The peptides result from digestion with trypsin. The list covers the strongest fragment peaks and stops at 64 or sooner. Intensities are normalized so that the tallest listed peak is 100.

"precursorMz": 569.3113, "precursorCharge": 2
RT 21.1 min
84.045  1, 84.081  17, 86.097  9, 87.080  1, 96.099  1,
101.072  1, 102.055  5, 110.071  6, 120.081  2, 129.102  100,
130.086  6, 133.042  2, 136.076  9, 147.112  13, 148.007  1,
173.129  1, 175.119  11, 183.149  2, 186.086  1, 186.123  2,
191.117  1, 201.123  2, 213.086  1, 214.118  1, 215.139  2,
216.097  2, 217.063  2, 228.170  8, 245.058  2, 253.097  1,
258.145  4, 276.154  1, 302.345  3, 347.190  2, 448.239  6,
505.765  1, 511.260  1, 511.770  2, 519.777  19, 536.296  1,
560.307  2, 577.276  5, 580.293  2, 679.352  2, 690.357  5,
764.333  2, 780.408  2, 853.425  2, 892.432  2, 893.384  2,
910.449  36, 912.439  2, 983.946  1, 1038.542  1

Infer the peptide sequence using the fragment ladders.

The precursor is at m/z 569.3113, its charge is 2+, and its neutral mass is 1136.608 Da.

y ions read from the C-terminal end; the starting point is water plus a proton (19.018):
y1 147.112: +128.094 = K
y2 276.154: +129.042 = E
y3 347.190: +71.036 = A
y4 448.239: +101.049 = T
y5 577.276: +129.037 = E
y6 690.357: +113.081 = L/I
y7 853.425: +163.068 = Y
y8 910.449: +57.024 = G
y9 1038.542: +128.093 = K
Between the last y ion and the whole peptide (MH+): 99.07 = V

Matched peptide: VKGYIETAEK. Calculated mass: 1136.608 Da. The ladders do not distinguish L from I.

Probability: 99%
Fragment matches:
y_1: 147.112
y_2: 276.154
y_3: 347.190
y_4: 448.239
y_5: 577.276
y_6: 690.357
y_7: 853.425
y_8: 910.449
y_9: 1038.542
y_9++: 519.777
b_2: 228.170
y_1-H2O: 129.102
y_1-NH3: 130.086
y_2-H2O: 258.145
y_8-H2O: 892.432
y_9-NH3++: 511.260
precursor-H2O++: 560.307
internal KG: 186.123
imm E-H2O: 84.045
imm K-NH3: 84.081
imm L/I: 86.097
imm E: 102.055
imm Y: 136.076